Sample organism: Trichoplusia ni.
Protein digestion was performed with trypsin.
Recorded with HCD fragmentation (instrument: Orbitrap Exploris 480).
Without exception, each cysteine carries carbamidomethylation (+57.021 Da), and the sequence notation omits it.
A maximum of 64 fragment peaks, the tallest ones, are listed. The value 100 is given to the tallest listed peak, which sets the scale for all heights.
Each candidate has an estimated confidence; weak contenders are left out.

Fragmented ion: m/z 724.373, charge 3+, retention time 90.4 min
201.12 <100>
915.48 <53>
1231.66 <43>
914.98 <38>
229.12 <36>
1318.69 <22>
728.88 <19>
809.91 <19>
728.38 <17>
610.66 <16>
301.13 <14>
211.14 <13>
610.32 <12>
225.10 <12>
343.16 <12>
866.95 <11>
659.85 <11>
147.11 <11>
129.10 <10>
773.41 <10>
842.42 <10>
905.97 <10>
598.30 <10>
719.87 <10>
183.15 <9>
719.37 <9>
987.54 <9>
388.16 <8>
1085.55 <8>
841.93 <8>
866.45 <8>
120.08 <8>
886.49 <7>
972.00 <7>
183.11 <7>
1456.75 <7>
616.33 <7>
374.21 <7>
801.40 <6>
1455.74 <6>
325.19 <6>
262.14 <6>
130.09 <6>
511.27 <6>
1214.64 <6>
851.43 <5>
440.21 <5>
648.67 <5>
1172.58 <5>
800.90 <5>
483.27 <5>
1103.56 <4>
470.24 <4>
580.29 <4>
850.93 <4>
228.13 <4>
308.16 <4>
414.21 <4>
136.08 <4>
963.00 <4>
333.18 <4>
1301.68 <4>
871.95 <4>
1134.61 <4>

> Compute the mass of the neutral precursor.
Computed: 2170.097 Da. Method: (m/z − 1.00728) × 3.

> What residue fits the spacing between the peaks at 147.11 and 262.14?
The distance between the peaks is 115.03, which fits the residue mass of aspartate (D), 115.03.

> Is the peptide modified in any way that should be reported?
Modifications to report: none.

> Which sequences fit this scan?
DLNPLYHSPFTIFRHADK
Confidence: 0.99

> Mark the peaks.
{"120.08": "imm. F", "129.10": "y1-H2O", "130.09": "y1-NH3", "136.08": "imm. Y", "147.11": "y1", "183.15": "internal-PL-CO", "201.12": "a2", "211.14": "internal-PL", "225.10": "internal-HS", "228.13": "internal-LN", "229.12": "b2", "262.14": "y2", "301.13": "internal-YH", "325.19": "internal-LNP", "333.18": "y3", "343.16": "b3", "374.21": "internal-PLY", "388.16": "internal-YHS", "414.21": "internal-LYH", "440.21": "b4", "470.24": "y4", "511.27": "internal-PLYH", "598.30": "internal-PLYHS", "610.32": "y15+++", "610.66": "y15+++ isotope", "616.33": "y10++", "659.85": "y11++", "719.37": "y12-H2O++", "719.87": "y12-H2O++ isotope", "728.38": "y12++", "728.88": "y12++ isotope", "773.41": "y6", "800.90": "y13-H2O++", "801.40": "y13-NH3++", "809.91": "y13++", "866.45": "y14++", "866.95": "y14++ isotope", "886.49": "y7", "905.97": "y15-H2O++", "914.98": "y15++", "915.48": "y15++ isotope", "963.00": "y16-H2O++", "972.00": "y16++", "987.54": "y8", "1134.61": "y9", "1214.64": "y10-NH3", "1231.66": "y10", "1318.69": "y11", "1455.74": "y12", "1456.75": "y12 isotope"}